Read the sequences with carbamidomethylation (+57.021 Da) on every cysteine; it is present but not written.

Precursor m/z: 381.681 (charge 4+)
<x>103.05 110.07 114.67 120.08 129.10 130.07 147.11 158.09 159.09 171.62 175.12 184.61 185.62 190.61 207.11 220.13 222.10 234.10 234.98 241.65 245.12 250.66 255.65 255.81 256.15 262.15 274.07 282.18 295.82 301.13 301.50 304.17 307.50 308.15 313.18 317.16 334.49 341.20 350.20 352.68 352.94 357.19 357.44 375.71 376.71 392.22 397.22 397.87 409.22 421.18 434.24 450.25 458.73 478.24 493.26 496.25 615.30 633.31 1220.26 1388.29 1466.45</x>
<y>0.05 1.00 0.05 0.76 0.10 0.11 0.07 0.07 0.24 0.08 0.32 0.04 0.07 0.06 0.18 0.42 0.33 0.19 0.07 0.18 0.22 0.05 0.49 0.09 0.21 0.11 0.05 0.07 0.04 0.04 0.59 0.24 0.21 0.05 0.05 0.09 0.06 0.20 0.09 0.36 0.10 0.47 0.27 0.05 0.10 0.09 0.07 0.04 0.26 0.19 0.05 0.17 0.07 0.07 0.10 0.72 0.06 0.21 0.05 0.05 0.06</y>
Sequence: RRGS(ph)APWHSFSR
Assignment confidence: 99%
Formula: C63H95N24O19P
Calculated monoisotopic mass: 1522.6943 Da
Bond coverage: 7 of 11
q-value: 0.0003
From protein: Very large A-kinase anchor protein (CRYBG3, Q68DQ2)
Species: Homo sapiens
Residues whose order the peaks leave open: R1-G3, S4-A5, P6-W7
Annotated peaks: imm H at 110.07, imm F at 120.08, y1-NH3 at 158.09, imm W at 159.09, y1 at 175.12, b3++ at 185.62, b4-H3PO4++ at 220.13, y2-NH3 at 245.12, b5-H3PO4++ at 255.65, y2 at 262.15, b6-H3PO4++ at 304.17, y5-H2O++ at 308.15, y5++ at 317.16, parent-H3PO4++++ at 357.19, parent-H3PO4++++ iso1 at 357.44, b7-H3PO4++ at 397.22, y3 at 409.22, y7++ at 458.73, y4-H2O at 478.24, y4 at 496.25, y5-H2O at 615.30, y5 at 633.31

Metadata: The sample was sourced from Homo sapiens. Digestion of the proteins employed trypsin. For these measurements the instrument was Q Exactive Plus and fragmentation was done by HCD.